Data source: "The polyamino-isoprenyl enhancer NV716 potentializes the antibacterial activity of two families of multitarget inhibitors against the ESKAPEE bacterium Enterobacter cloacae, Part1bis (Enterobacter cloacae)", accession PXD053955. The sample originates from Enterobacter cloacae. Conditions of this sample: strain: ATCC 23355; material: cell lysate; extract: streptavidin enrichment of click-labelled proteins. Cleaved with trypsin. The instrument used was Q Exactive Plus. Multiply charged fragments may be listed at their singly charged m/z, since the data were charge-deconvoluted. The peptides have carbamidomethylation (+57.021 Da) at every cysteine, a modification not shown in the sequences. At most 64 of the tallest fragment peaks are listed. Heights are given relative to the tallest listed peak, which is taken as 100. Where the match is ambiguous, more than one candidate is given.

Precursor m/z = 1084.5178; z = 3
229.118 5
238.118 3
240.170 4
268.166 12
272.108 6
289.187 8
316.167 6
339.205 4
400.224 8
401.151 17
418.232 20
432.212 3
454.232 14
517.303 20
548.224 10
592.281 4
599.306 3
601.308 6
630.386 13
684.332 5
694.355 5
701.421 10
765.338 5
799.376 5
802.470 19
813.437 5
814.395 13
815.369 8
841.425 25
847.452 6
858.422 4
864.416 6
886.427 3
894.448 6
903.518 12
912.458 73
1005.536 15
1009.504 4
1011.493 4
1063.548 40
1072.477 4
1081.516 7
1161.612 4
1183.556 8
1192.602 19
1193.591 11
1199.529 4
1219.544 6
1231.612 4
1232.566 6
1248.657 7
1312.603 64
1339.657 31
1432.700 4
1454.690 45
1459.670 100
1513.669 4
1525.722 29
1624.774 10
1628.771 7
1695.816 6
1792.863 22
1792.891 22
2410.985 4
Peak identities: none made
Best candidate: unknown
Measured neutral mass: 3250.532 Da